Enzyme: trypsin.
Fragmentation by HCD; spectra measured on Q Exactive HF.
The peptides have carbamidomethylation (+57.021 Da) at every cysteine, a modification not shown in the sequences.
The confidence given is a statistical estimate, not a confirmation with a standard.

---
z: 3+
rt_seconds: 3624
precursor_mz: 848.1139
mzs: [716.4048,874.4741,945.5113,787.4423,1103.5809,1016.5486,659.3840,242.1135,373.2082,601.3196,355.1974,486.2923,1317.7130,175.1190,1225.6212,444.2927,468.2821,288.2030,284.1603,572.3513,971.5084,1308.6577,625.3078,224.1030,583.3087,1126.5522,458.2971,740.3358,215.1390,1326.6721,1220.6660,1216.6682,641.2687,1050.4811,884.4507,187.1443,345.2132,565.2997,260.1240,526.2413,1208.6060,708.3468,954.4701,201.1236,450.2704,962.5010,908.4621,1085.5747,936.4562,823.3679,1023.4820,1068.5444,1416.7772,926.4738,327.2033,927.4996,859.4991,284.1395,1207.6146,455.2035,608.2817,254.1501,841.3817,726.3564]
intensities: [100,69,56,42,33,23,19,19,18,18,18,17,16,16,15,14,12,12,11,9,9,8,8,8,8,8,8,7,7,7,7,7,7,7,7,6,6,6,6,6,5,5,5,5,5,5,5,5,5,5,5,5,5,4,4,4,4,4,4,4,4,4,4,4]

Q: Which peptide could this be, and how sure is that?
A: GTTLLDPWGNAVTLSAASAGSQGVIR
Estimated confidence: almost certain, 99%
Lower-ranked matches: -

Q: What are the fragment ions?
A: 175.1190 (y1); 288.2030 (y2); 444.2927 (y4); 572.3513 (y5); 659.3840 (y6); 716.4048 (y7); 787.4423 (y8); 874.4741 (y9); 945.5113 (y10); 1016.5486 (y11); 1103.5809 (y12); 1216.6682 (y13); 1317.7130 (y14); 1416.7772 (y15); 971.5084 (y20 2+); 1085.5747 (y22 2+); 260.1240 (b3); 373.2082 (b4); 486.2923 (b5); 601.3196 (b6); 884.4507 (b8); 1126.5522 (b11); 1225.6212 (b12); 1326.6721 (b13); 927.4996 (y10-H2O); 962.5010 (y20-H2O 2+); 242.1135 (b3-H2O); 355.1974 (b4-H2O); 468.2821 (b5-H2O); 583.3087 (b6-H2O); 1207.6146 (b12-H2O); 1308.6577 (b13-H2O); 345.2132 (a4); 458.2971 (a5); 187.1443 (int(TL-CO)); 201.1236 (int(VT)); 215.1390 (int(TL)); 284.1395 (int(PW)); 455.2035 (int(PWGN)); 526.2413 (int(PWGNA)); 625.3078 (int(PWGNAV))

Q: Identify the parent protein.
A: Prepilin type IV pili (pilS2, Q7WWZ7), residues 83 to 108.

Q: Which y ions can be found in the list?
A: y1, y2, y4, y5, y6, y7, y8, y9, y10, y11, y12, y13, y14, y15, y20 and y22.